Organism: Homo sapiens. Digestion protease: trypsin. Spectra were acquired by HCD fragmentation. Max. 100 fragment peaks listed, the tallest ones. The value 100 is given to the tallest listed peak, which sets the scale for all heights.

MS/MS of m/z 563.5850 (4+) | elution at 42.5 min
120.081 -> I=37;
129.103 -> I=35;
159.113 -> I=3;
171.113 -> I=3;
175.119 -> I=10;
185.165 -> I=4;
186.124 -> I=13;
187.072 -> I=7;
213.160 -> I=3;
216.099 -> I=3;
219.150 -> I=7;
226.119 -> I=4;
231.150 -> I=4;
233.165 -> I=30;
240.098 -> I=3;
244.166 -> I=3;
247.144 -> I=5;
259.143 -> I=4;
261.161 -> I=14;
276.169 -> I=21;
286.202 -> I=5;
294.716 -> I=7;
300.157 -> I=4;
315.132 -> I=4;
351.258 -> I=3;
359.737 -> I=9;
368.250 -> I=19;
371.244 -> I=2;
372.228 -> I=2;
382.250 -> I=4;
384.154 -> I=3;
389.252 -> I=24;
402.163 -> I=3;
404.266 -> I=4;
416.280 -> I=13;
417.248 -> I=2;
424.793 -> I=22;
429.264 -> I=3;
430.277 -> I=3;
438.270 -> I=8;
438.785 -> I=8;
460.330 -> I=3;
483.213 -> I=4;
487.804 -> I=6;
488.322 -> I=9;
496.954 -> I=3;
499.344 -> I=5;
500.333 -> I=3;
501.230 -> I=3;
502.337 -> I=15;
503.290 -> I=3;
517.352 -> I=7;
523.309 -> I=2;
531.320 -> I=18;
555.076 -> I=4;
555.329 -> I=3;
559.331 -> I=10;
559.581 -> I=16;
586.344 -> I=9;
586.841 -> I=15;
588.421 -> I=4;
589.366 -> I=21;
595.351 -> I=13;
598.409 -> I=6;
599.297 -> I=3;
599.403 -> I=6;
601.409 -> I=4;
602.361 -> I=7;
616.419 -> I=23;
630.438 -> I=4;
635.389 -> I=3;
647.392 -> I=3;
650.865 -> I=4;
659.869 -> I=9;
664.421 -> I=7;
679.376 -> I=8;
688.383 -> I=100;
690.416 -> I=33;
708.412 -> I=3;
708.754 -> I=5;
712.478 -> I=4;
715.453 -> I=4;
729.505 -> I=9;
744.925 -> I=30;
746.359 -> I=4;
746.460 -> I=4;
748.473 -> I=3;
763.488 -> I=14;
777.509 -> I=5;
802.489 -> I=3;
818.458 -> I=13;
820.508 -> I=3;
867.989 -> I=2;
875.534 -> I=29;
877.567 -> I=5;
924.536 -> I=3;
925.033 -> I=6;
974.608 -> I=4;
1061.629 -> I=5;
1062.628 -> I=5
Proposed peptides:
1) KFKLVFLGEQSVGKTSLITR (confidence 0.99)
Mods: none | Chemical formula: C104H175N27O28 | Calculated mass: 2250.3100 Da | Error: +0.4 ppm | Residues whose order the peaks leave open: G13-K14, I18-T19
Interpreted peaks: y13++ (688.383), immonium F (120.081), y6 (690.416), internal FL-CO (233.165), y14++ (744.925), y8 (875.534), y3 (389.252), b5 (616.419), b2 (276.169), y5 (589.366), y10++ (531.320), prec-NH3++++ isotope (559.581), b10-H2O++ (586.841), y4 (502.337), b6 (763.488), internal FL (261.161), y3-H2O++ (186.124), y15++ (818.458), y11++ (595.351), prec-NH3++++ (559.331), y1 (175.119), internal FKLV (488.322), y11-H2O++ (586.344), y12++ (659.869), y8++ (438.270), b7++ (438.785), y13-H2O++ (679.376), internal VF-CO (219.150), b4 (517.352), internal GE (187.072), b5-H2O (598.409), y9++ (487.804), y17++ isotope (925.033), internal VF (247.144), b9 (1062.628), y10 (1061.629), b4-H2O (499.344), b2-NH3 (259.143), internal GEQ (315.132), y9 (974.608), b3 (404.266), b6++ (382.250), b6-NH3 (746.460), internal LGE (300.157), internal LV-CO (185.165), a5 (588.421), y12-H2O++ (650.865), y14+++ (496.954), y8-H2O++ (429.264), y19+++ (708.412), internal LG (171.113), b7-NH3++ (430.277), internal LV (213.160), y17++ (924.536), internal GEQS (402.163), internal QS (216.099), internal VFLG (417.248), y16++ (867.989), y3-NH3 (372.228), b9-NH3++ (523.309), y3-H2O (371.244)